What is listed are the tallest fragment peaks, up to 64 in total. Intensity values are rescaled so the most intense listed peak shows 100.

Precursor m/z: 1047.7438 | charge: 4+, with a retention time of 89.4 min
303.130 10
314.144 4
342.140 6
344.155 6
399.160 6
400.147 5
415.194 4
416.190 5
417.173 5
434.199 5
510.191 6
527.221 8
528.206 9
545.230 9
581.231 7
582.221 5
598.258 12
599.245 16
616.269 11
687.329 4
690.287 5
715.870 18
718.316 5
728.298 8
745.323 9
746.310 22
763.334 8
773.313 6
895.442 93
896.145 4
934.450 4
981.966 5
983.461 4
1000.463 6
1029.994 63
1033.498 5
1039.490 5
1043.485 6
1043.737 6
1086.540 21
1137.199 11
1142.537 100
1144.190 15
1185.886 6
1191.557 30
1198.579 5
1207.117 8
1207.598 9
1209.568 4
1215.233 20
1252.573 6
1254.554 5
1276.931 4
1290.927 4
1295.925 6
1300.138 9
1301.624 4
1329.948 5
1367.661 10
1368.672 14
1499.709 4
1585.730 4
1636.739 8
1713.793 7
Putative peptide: SNTGGQAFPQCVFDHWQILPGDPFDNSSRPSQVVAETR
Estimated confidence: 0.90
Runners-up: none in contention
Mass error: -2.3 ppm
Share of listed intensity explained: 76%
Organism: Homo sapiens
Observed mass: 4186.946 Da
Order not shown by the fragments: N2-T3, P9-V12, F13-D14, Q17-I18, P20-G21, P23-D25, N26-R38
Peak assignments:
303.130 → b3
314.144 → internal GGQA
342.140 → b4-H2O
344.155 → internal TGGQ
399.160 → b5-H2O
400.147 → b5-NH3
417.173 → b5
527.221 → b6-H2O
528.206 → b6-NH3
545.230 → b6
598.258 → b7-H2O
599.245 → b7-NH3
616.269 → b7
690.287 → internal PQCVFD
715.870 → y13++
745.323 → b8-H2O
746.310 → b8-NH3
763.334 → b8
895.442 → y16++
1029.994 → y19++
1043.485 → parent-NH3++++
1043.737 → parent-NH3++++ 13C
1086.540 → y20++
1142.537 → b21++
1191.557 → y31+++
1198.579 → y22-NH3++
1207.117 → y22++
1215.233 → y32+++
1276.931 → y34+++
1300.138 → y23++
1367.661 → y37+++
1368.672 → y24++
1499.709 → y26++

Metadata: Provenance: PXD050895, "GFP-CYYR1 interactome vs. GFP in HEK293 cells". Sample origin: Homo sapiens. Experimental condition: strain: HEK293; material: cell lysate; extract: GFP-Trap affinity pull-down. Protein cleavage by trypsin. MS2 spectra: HCD, acquired on Q Exactive HF-X.